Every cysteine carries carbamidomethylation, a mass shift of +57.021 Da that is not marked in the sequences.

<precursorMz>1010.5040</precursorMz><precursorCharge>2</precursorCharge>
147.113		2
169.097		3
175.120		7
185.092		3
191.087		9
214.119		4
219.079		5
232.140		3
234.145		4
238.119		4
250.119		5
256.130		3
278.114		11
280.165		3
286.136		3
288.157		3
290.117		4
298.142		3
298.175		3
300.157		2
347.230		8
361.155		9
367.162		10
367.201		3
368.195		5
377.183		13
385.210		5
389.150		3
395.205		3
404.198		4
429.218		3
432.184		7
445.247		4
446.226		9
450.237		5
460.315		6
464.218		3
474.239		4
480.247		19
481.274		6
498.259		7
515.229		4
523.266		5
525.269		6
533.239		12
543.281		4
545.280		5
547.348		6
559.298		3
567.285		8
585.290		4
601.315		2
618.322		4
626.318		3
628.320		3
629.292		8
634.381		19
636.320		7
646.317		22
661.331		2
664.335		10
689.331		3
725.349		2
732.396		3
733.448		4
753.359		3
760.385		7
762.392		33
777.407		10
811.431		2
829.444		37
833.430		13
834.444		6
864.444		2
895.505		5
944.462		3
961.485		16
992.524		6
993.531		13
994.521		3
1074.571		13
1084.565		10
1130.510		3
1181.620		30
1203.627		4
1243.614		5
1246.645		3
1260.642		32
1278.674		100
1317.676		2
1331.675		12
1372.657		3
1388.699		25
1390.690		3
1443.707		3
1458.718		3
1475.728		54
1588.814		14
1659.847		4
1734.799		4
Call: AAAM(+15.99)ALSGAGEIQAPAAGAYGR (near certain, 99%)
Share of listed intensity explained: 33%; Bond coverage: 16 of 21; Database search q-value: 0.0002; Protein match: 6-phosphogluconolactonase (pgl2, A0ABY3Z8P6); Position in protein: 214-235; Species: Streptomyces rimosus; Precursor neutral mass: 2018.993 Da
Annotation:
y1 175.120
b3 214.119
y2 232.140
int. AAM(+15.99) 290.117
int. GEI 300.157
b4 361.155
b5-64 368.195
y3 395.205
y5 523.266
b6 545.280
b8 689.331
y8 762.392
y9 833.430
y10-17 944.462
y10 961.485
y11 1074.571
y12 1203.627
y13-17 1243.614
y13 1260.642
y14 1331.675
y15 1388.699
y16-17 1458.718
y16 1475.728
y17 1588.814
y18 1659.847

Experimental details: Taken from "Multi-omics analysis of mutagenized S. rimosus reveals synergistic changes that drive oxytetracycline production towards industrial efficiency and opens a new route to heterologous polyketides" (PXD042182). Sample species: Streptomyces rimosus subsp. rimosus. Recorded for this sample: material: cells. Cleavage enzyme: trypsin. The measurements were made on Q Exactive HF. Multiply charged fragments may be listed at their singly charged m/z, since the data were charge-deconvoluted.